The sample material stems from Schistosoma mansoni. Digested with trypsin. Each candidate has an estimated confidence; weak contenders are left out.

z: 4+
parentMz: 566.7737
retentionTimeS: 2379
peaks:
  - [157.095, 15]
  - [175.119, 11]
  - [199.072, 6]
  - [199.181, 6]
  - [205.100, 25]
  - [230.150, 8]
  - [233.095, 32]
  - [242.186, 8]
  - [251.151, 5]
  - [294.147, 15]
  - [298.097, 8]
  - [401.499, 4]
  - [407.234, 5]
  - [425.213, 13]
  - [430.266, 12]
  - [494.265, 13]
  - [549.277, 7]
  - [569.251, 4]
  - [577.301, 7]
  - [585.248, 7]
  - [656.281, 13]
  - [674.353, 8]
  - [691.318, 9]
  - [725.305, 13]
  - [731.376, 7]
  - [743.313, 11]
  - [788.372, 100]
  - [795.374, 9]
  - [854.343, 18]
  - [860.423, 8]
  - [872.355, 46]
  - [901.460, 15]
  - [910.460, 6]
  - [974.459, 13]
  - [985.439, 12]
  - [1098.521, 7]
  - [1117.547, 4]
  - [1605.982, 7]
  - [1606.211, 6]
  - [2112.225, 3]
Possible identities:
1. SSIHC(+57.02)ASEILKNEGPM(+15.99)SLM(+15.99)K - 99%
Formula: C93H158N26O33S3; Calculated mass: 2263.0647 Da; Mass error: +0.4 ppm; Intensity explained: 47%; Source protein: ADP/ATP translocase (A0A3Q0KI71); Measured neutral mass: 2263.066 Da
Explained peaks:
y2-64	230.150
y2	294.147
y3	407.234
b4	425.213
y4-64	430.266
y4	494.265
y5-64	577.301
b5	585.248
b6	656.281
y6-64	674.353
b7-18	725.305
y7-64	731.376
b7	743.313
y7	795.374
b8-18	854.343
y8-64	860.423
b8	872.355
y9-64	974.459
b9	985.439
b10	1098.521